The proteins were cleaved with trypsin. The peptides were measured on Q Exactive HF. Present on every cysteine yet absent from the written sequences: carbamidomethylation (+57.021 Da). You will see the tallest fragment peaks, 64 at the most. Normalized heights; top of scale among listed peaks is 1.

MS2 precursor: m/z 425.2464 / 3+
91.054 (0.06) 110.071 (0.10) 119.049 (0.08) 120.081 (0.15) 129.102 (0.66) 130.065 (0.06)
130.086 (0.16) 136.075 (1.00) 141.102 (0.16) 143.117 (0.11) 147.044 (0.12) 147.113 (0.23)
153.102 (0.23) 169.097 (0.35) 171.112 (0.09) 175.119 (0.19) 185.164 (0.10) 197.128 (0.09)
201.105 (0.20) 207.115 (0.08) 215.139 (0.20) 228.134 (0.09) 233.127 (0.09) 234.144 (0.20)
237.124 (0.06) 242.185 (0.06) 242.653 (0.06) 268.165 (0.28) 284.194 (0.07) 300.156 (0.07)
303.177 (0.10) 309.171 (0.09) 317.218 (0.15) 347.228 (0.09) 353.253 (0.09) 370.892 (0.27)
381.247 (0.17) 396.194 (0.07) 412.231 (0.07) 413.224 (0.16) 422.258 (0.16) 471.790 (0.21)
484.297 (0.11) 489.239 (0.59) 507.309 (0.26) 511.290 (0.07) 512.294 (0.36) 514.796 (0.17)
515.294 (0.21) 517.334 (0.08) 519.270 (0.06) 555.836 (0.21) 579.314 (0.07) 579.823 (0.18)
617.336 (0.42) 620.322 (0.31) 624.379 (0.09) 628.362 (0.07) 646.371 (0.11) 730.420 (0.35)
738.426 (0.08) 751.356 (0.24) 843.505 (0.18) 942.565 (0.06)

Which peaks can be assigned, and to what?
y1 +R at 175.119; y3 +GA at 303.177; y5 +GE at 489.239; y6 +K at 617.336; y6^2 at 309.171; y7 +L at 730.420; y8 +I at 843.505; y8^2 at 422.258; y9 +V at 942.565; y9^2 at 471.790; y10^2 +A at 507.309; y11^2 +P at 555.836; y11^3 at 370.892; b10^2 at 514.796; b4-H2O at 413.224; a2 at 233.127; internal-PAV at 268.165; internal-AVI at 284.194; internal-PAVI at 381.247; imm. Y at 136.075; b10^2+i at 515.294

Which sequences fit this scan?
YPAVILKGEGAR
Match probability: 0.99